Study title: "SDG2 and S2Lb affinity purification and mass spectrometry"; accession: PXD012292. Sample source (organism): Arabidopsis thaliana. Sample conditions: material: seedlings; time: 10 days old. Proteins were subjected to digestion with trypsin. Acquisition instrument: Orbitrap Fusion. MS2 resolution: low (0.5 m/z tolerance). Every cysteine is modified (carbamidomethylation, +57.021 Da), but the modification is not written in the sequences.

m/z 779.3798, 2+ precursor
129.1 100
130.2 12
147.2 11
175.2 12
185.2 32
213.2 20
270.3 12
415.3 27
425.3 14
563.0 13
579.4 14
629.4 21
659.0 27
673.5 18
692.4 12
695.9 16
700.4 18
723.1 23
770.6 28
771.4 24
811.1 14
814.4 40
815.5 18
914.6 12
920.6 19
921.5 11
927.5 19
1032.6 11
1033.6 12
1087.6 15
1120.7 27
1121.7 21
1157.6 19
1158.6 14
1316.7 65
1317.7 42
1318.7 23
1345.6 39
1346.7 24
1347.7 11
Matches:
- VLGGGSCINAGFYSR [0.99]
Modifications: only the fixed ones
Chemical formula: C67H104N20O21S
Calculated monoisotopic mass: 1556.7406 Da
Precursor mass error: +2.9 ppm
Explained intensity: 40%
Order taken from the database: V1-L2, G4-S6, G11-F12, Y13-S14
Peak assignments:
m/z 175.2: y1
m/z 185.2: a2
m/z 213.2: b2
m/z 270.3: b3
m/z 425.3: y3
m/z 629.4: y5
m/z 673.5: y13²⁺
m/z 700.4: y6
m/z 770.6: precursor-H2O²⁺
m/z 814.4: y7
m/z 815.5: y7+i
m/z 927.5: y8
m/z 1087.6: y9
m/z 1157.6: y10-NH3
m/z 1158.6: y10-NH3+i
m/z 1345.6: y13
m/z 1346.7: y13+i